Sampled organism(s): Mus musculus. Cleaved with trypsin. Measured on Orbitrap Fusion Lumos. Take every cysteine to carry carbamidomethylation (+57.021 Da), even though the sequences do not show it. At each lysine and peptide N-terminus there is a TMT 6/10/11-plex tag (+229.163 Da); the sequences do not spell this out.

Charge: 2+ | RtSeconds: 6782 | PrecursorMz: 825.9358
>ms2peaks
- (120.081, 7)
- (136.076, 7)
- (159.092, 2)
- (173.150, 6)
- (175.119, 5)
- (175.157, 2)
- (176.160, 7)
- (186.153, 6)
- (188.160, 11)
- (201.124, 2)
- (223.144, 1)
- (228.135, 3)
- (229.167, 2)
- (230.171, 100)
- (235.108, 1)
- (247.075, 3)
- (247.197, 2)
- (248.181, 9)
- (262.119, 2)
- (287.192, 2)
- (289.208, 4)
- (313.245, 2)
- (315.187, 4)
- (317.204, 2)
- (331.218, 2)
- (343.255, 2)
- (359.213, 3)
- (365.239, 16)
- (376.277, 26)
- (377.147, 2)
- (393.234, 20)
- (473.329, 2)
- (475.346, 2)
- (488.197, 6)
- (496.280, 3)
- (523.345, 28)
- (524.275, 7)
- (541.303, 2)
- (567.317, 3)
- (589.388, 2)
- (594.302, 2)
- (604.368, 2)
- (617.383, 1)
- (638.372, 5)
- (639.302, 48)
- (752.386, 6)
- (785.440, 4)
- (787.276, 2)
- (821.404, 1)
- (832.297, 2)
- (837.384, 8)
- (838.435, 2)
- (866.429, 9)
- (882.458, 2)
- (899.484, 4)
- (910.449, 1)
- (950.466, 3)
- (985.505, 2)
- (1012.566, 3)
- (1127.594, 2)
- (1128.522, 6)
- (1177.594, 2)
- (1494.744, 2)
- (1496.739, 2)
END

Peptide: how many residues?
Residues: 9.

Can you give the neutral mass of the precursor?
By the relation M = (m/z − 1.00728) × 2, M is 1649.857 Da.

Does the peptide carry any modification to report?
The answer is no.

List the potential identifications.
YMDINFDFK
Certainty: very strong, 99%

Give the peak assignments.
376.28: y1 +K; 523.35: y2 +F; 638.37: y3 +D; 785.44: y4 +F; 899.48: y5 +N; 1012.57: y6 +I; 1127.59: y7 +D; 393.23: b1 +Y; 524.28: b2 +M; 639.30: b3 +D; 752.39: b4 +I; 866.43: b5 +N; 1128.52: b7 +FD; 882.46: y5-NH3; 365.24: a1; 496.28: a2; 838.44: a5; 228.14: int IN; 247.08: int MD; 262.12: int NF; 377.15: int NFD; 120.08: immonium F; 136.08: immonium Y; 230.17: tag ion